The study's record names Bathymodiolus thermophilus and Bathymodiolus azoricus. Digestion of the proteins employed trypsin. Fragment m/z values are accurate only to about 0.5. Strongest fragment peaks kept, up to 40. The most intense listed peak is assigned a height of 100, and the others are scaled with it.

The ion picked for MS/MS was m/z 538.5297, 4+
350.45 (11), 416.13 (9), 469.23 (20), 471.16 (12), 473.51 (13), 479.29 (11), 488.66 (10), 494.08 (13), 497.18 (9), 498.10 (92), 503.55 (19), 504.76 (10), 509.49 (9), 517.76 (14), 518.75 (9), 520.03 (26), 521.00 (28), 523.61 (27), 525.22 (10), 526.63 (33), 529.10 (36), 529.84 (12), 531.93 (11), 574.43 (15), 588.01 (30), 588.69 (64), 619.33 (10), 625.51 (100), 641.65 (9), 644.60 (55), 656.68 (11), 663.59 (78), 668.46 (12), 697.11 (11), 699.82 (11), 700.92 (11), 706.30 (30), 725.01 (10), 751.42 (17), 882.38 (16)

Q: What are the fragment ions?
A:
416.13  y3 +IQR
523.61  y8++
588.01  y9++ +E
588.69  y14+++
663.59  y16+++ +PQ
751.42  b6
469.23  b4-NH3
644.60  y10++ or y5
882.38  y7 or y14++

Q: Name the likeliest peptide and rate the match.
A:
  YPQPQHIIEYTHDLIQR (prob. 99%)

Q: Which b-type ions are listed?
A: b6.

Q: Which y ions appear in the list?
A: y3, y8, y9, y14 and y16.